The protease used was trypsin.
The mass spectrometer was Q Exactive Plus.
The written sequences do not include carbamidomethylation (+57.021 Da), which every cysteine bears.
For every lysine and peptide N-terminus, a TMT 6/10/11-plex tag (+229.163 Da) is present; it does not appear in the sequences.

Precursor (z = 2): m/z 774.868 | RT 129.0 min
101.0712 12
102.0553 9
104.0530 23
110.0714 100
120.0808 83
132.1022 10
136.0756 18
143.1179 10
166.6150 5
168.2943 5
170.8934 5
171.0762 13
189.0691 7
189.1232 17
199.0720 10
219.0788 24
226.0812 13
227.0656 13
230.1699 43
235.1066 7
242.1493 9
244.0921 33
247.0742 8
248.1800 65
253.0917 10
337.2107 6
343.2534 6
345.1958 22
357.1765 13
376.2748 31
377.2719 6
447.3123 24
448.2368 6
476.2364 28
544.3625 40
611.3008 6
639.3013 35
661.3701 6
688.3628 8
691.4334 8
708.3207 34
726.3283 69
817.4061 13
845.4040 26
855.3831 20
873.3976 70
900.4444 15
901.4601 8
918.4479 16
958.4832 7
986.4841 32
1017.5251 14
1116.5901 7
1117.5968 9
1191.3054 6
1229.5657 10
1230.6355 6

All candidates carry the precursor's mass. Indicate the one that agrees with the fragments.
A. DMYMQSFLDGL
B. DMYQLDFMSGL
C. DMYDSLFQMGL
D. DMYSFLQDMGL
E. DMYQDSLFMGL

Option: D; peptide: DMYSFLQDMGL.

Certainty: almost certain
What each peak is: F immonium = 120.0808, b5 = 873.3976, b4 = 726.3283, intact tag = 230.1699, b3 = 639.3013, b4-18 = 708.3207, int. QD = 244.0921, b6 = 986.4841, b2 = 476.2364, a5 = 845.4040, int. DM-28 = 219.0788, M immonium = 104.0530, b1 = 345.1958, b5-18 = 855.3831, Y immonium = 136.0756, y2 = 189.1232, int. LQD = 357.1765, Q immonium = 101.0712, b8 = 1229.5657, y1 = 132.1022, int. LQ = 242.1493, int. DM = 247.0742, int. MG = 189.0691, a6 = 958.4832, int. SF = 235.1066, a3 = 611.3008, a2 = 448.2368